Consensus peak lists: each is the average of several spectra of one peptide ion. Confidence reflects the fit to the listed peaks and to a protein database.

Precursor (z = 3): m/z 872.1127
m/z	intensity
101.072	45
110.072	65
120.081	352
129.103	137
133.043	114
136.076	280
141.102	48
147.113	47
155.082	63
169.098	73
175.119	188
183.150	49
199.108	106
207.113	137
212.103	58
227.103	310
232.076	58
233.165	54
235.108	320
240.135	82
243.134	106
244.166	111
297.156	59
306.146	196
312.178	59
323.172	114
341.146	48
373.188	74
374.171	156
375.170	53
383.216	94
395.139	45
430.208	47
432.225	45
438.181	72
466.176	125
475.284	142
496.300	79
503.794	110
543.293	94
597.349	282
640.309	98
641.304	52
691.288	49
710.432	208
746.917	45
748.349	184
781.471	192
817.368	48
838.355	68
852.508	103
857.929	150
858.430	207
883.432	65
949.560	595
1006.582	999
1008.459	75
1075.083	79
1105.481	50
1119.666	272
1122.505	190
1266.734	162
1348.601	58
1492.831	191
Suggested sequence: YAAC[Carbamidomethyl]PQFGLNPEFIGPAAITLAHR
Conf.: 99%
Other contenders: -
Elemental formula: C120H180N32O32S
Calculated mass: 2613.3162 Da
Backbone bonds with an ion: 19 of 23
From protein: Fumarate reductase iron-sulfur subunit (frdB, P0AC47)
Species: Escherichia coli
Matched peaks:
175.119	y1
312.178	y2
383.216	y3
496.300	y4
597.349	y5
710.432	y6
781.471	y7
852.508	y8
949.560	y9
475.284	y9(2+)
1006.582	y10
503.794	y10(2+)
1119.666	y11
1266.734	y12
1492.831	y14
746.917	y14(2+)
1075.083	y20(2+)
235.108	b2
306.146	b3
466.176	b4
691.288	b6
838.355	b7
1008.459	b9
1122.505	b10
1348.601	b12
1105.481	b10-NH3
207.113	a2
438.181	a4
141.102	internal-PA-CO
155.082	internal-GP
169.098	internal-PA
199.108	internal-PE-CO
212.103	internal-NP
227.103	internal-PE
232.076	internal-AC[Carbamidomethyl]
240.135	internal-PAA
297.156	internal-GPAA
341.146	internal-NPE
373.188	internal-PQF
374.171	internal-PEF
430.208	internal-PQFG
432.225	internal-FGLN
543.293	internal-PQFGL
101.072	immonium Q
110.072	immonium H
120.081	immonium F
133.043	immonium C(cam)
136.076	immonium Y
375.170	internal-PEF iso1

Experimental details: The biological source of the sample is Escherichia coli. Fragmentation | HCD.